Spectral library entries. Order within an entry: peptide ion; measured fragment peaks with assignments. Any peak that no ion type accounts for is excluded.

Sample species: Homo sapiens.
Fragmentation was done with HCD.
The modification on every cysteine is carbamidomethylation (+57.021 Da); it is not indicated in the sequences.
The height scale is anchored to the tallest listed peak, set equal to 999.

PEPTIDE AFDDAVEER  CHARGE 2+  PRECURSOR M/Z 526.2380
120.08 999 imm F
158.09 30 y1-NH3
175.12 245 y1
191.12 625 a2
219.11 70 b2
263.10 130 int FD
302.10 31 int DDA
304.16 232 y2
334.14 38 b3
433.20 135 y3
532.27 192 y4
603.31 294 y5
718.34 174 y6
833.37 281 y7
How sure: firm

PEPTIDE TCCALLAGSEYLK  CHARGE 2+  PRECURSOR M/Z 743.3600
129.10 498 y1-H2O
130.09 226 y1-NH3
133.04 610 imm C(cam)
136.08 295 imm Y
147.11 559 y1
185.13 69 int AL
204.08 44 int CA-CO
232.08 111 int CA
234.09 285 a2
260.20 105 y2
262.09 826 b2
345.16 103 int CAL
392.11 94 int CCA
422.12 250 b3
423.26 219 y3
493.16 212 b4
552.31 90 y4
588.23 83 b5-H2O
606.24 199 b5
639.34 88 y5
696.36 707 y6
767.39 999 y7
880.48 779 y8
993.56 541 y9
1064.60 416 y10
1224.63 663 y11
How sure: firm

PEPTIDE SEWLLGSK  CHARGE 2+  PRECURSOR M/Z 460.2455
129.10 75 y1-H2O
130.09 20 y1-NH3
147.11 84 y1
159.09 417 imm W
189.09 705 a2
217.08 360 b2
234.14 97 y2
272.18 125 int WL-CO
291.16 373 y3
300.17 111 int WL
343.70 165 y6-NH3(2+)
352.21 35 y6(2+)
386.24 20 y4-H2O
403.16 88 b3
404.25 477 y4
517.33 405 y5
685.40 40 y6-H2O
703.41 999 y6
814.44 67 y7-H2O
How sure: firm

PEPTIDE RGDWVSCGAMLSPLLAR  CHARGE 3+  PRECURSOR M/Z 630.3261
157.10 12 int SP-CO
159.09 50 imm W
173.13 13 int LS-CO
175.09 14 int AM-CO
175.12 84 y1
183.15 33 int PL-CO
185.09 14 int SP
201.12 36 int LS
203.09 12 int AM
211.15 33 int PL
217.14 58 int ML-CO
230.06 16 int SC-H2O
245.13 28 int ML
246.16 34 y2
248.07 24 int SC
260.11 15 int GAM
285.19 158 y5(2+)
298.18 24 int LSP
319.70 23 y6-H2O(2+)
324.23 18 int PLL
328.71 36 y6(2+)
332.17 28 int MLS
342.21 18 y3-NH3
359.24 69 y3
395.27 11 int PLLA
411.26 16 int LSPL
450.70 26 b8-H2O(2+)
459.70 51 b8(2+)
472.33 69 y4
486.21 33 b9-H2O(2+)
495.22 77 b9(2+)
551.73 11 b10-H2O(2+)
552.35 30 y5-NH3
560.74 23 b10(2+)
569.38 731 y5
638.40 21 y6-H2O
639.39 31 y6-NH3
656.41 999 y6
660.80 14 b12(2+)
751.48 34 y7-H2O
769.50 642 y7
833.37 19 a7
861.37 40 b7
882.53 19 y8-H2O
883.52 11 y8-NH3
900.54 244 y8
918.39 185 b8
961.43 131 a9
989.43 521 b9
1028.60 53 y10
1092.47 100 a10
1120.47 326 b10
1205.56 17 a11
1233.55 34 b11
1320.59 26 b12
How sure: firm